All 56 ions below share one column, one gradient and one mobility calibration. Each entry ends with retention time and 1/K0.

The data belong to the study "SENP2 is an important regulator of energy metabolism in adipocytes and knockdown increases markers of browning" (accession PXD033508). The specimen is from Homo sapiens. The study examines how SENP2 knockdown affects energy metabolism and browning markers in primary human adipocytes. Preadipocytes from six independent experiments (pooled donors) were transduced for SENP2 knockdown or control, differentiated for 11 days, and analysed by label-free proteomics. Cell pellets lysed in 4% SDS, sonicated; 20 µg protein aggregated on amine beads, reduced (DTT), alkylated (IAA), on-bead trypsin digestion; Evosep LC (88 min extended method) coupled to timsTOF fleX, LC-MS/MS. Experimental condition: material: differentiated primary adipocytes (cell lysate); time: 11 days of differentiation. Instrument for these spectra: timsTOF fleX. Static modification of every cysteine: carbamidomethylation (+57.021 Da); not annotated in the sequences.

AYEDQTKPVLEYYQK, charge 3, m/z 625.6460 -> 1/K0 0.827, RT 24.0 min
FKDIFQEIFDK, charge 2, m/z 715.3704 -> 1/K0 0.945, RT 68.8 min
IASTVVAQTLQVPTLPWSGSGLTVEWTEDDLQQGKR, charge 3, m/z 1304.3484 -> 1/K0 1.131, RT 77.4 min
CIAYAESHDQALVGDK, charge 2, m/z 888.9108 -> 1/K0 1.100, RT 15.0 min
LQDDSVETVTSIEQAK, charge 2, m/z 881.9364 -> 1/K0 1.072, RT 28.9 min
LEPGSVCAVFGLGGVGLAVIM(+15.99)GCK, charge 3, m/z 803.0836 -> 1/K0 1.067, RT 79.4 min
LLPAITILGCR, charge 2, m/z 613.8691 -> 1/K0 0.908, RT 57.9 min
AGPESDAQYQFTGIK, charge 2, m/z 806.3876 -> 1/K0 1.004, RT 29.2 min
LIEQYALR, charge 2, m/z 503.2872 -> 1/K0 0.834, RT 23.5 min
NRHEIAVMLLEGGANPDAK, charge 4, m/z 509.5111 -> 1/K0 0.836, RT 34.9 min
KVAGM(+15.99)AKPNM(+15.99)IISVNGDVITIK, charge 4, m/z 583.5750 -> 1/K0 0.856, RT 34.0 min
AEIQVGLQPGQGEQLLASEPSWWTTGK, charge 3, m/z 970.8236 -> 1/K0 1.019, RT 67.5 min
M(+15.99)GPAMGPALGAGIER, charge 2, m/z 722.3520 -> 1/K0 0.964, RT 27.7 min
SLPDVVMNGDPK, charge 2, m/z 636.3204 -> 1/K0 0.908, RT 27.1 min
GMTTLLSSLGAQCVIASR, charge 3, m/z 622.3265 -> 1/K0 0.875, RT 62.3 min
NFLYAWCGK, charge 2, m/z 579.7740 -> 1/K0 0.859, RT 46.2 min
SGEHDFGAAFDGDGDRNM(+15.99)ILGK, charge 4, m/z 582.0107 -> 1/K0 0.860, RT 29.8 min
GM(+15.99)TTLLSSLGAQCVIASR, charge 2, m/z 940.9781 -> 1/K0 1.095, RT 50.8 min
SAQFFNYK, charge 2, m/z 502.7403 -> 1/K0 0.811, RT 26.8 min
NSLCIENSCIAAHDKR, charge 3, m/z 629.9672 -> 1/K0 0.844, RT 11.6 min
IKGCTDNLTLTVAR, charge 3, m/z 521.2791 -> 1/K0 0.784, RT 19.4 min
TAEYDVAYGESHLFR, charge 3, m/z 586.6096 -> 1/K0 0.851, RT 38.5 min
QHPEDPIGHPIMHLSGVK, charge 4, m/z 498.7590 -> 1/K0 0.829, RT 20.3 min
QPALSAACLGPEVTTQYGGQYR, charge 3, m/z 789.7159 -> 1/K0 1.012, RT 41.0 min
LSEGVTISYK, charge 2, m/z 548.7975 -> 1/K0 0.854, RT 19.6 min
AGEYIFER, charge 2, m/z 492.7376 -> 1/K0 0.814, RT 26.1 min
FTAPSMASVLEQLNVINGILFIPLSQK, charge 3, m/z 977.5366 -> 1/K0 1.136, RT 81.2 min
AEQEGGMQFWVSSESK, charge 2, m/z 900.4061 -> 1/K0 1.053, RT 40.4 min
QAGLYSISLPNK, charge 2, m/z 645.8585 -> 1/K0 0.925, RT 36.3 min
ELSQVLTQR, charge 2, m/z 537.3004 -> 1/K0 0.853, RT 18.8 min
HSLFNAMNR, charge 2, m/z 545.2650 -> 1/K0 0.864, RT 16.1 min
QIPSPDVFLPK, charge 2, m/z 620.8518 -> 1/K0 0.883, RT 48.7 min
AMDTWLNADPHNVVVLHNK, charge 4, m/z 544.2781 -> 1/K0 0.804, RT 38.2 min
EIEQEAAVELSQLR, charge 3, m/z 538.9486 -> 1/K0 0.823, RT 47.7 min
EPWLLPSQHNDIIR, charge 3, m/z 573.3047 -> 1/K0 0.839, RT 43.5 min
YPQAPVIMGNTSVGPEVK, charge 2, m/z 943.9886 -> 1/K0 1.090, RT 36.9 min
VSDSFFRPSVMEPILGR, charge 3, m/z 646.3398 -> 1/K0 0.839, RT 55.1 min
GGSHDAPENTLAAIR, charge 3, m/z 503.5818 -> 1/K0 0.774, RT 17.0 min
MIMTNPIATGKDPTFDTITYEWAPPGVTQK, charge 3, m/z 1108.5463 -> 1/K0 1.073, RT 63.3 min
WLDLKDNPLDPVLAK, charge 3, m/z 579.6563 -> 1/K0 0.897, RT 58.1 min
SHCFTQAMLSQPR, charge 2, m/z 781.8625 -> 1/K0 0.978, RT 19.5 min
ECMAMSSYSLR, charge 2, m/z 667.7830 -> 1/K0 0.944, RT 26.3 min
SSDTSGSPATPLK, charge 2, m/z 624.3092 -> 1/K0 0.882, RT 5.8 min
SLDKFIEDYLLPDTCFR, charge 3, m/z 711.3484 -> 1/K0 0.848, RT 78.5 min
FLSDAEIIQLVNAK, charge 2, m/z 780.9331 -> 1/K0 1.014, RT 66.9 min
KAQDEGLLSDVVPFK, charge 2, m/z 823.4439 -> 1/K0 1.044, RT 49.0 min
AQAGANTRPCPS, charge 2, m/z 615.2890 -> 1/K0 0.857, RT 4.3 min
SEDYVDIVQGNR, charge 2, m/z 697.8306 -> 1/K0 0.919, RT 27.9 min
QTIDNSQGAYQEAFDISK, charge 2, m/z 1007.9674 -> 1/K0 1.125, RT 35.6 min
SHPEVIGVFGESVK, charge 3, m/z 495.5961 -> 1/K0 0.767, RT 31.7 min
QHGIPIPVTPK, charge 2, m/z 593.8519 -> 1/K0 0.930, RT 18.0 min
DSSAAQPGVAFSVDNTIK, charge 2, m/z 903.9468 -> 1/K0 1.100, RT 35.2 min
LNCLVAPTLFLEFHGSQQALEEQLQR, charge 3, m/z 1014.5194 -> 1/K0 1.044, RT 77.8 min
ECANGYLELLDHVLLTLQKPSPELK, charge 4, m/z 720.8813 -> 1/K0 0.943, RT 79.6 min
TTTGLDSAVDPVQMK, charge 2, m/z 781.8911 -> 1/K0 0.992, RT 28.3 min
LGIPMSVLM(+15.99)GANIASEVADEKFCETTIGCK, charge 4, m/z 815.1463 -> 1/K0 0.977, RT 77.0 min